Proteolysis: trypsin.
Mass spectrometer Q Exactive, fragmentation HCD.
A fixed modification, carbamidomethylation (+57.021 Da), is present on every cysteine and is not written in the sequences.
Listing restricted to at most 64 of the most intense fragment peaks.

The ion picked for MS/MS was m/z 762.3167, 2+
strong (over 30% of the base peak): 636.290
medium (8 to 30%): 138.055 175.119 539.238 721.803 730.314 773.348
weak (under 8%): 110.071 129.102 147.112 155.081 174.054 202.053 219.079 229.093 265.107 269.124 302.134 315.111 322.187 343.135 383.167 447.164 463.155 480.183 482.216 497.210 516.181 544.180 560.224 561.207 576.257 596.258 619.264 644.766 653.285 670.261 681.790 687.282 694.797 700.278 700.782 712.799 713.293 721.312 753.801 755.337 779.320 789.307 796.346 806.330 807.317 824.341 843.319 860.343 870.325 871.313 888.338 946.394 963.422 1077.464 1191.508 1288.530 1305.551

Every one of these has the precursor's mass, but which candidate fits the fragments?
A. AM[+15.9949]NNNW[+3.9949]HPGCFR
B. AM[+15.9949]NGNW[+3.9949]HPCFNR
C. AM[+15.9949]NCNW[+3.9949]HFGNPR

Choose A, AM[+15.9949]NNNW[+3.9949]HPGCFR. Matched fragment ions of the b and y series: 16 for A, 6 for B and 6 for C.

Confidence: 90%
Peak identities:
175.119	y1 +R
322.187	y2 +F
482.216	y3 +C
539.238	y4 +G
636.290	y5 +P
773.348	y6 +H
963.422	y7 +W[+3.9949]
1077.464	y8 +N
1191.508	y9 +N
596.258	y9 2+
1305.551	y10 +N
653.285	y10 2+
219.079	b2 +AM[+15.9949]
447.164	b4 +NN
561.207	b5 +N
888.338	b7 +W[+3.9949]H
619.264	y5-NH3
946.394	y7-NH3
1288.530	y10-NH3
644.766	y10-NH3 2+
155.081	b2-CH4SO
269.124	b3-CH4SO
315.111	b3-H2O
383.167	b4-CH4SO
497.210	b5-CH4SO
544.180	b5-NH3
687.282	b6-CH4SO
824.341	b7-CH4SO
870.325	b7-H2O
871.313	b7-NH3
860.343	a7
730.314	p-CH4SO 2+
753.801	p-NH3 2+
229.093	NN internal
343.135	NNN internal
110.071	imm H